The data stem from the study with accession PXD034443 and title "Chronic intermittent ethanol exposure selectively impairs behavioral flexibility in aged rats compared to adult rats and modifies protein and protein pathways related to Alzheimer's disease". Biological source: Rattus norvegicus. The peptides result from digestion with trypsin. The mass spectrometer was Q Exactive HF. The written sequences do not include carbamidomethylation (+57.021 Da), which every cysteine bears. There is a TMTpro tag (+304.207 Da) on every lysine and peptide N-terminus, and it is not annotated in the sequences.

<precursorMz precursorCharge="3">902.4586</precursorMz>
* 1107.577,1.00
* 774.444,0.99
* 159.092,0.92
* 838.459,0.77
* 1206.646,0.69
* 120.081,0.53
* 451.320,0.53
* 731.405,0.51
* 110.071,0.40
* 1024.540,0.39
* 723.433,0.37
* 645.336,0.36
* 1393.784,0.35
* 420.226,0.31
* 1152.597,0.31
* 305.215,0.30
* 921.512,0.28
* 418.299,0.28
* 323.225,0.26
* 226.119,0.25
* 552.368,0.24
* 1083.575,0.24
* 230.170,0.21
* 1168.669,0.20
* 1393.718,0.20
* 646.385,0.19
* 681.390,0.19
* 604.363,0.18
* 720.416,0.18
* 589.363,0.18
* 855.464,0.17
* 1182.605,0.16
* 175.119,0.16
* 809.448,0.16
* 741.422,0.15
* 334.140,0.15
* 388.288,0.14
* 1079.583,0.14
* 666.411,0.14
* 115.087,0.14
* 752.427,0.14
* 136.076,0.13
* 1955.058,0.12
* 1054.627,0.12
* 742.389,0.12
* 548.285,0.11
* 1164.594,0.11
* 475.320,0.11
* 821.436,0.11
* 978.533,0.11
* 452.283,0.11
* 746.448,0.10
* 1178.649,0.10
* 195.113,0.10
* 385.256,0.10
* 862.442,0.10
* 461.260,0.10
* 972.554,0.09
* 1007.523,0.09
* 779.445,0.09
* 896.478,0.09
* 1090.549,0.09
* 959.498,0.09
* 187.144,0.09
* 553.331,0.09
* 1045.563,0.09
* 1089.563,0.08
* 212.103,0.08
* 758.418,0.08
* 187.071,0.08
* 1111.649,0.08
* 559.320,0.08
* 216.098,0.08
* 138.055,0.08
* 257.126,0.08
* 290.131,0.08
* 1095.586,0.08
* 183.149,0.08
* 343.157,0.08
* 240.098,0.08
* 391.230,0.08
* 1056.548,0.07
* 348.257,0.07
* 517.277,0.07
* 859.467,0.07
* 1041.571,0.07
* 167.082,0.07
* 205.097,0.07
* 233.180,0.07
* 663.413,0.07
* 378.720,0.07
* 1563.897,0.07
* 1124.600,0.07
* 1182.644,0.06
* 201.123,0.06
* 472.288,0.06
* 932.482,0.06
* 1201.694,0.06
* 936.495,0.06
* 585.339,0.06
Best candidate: LGNGQFGEVWMGTWN(deam)GNTK
Assignment confidence: confident
Alternatives: none in contention
Error: -0.9 ppm; Intensity explained: 50%; Cleavages seen: 16 of 18; Protein's organism: Rattus norvegicus; Precursor neutral mass: 2704.354 Da
Assigned peaks:
120.081	Imm-F
159.092	Imm-W
187.071	internal-GE
205.097	internal-FG
216.098	internal-NT
305.215	cleaved tag
334.140	internal-FGE
418.299	b1
451.320	y1
475.320	b2
552.368	y2
589.363	b3
646.385	b4
666.411	y3
723.433	y4
746.448	a5
774.444	b5
821.436	y5-NH3
838.459	y5
921.512	b6
978.533	b7
1024.540	y6
1079.583	a8
1089.563	b8-H2O
1090.549	b8-NH3
1107.577	b8
1164.594	y8-H2O
1178.649	a9
1182.605	y8
1206.646	b9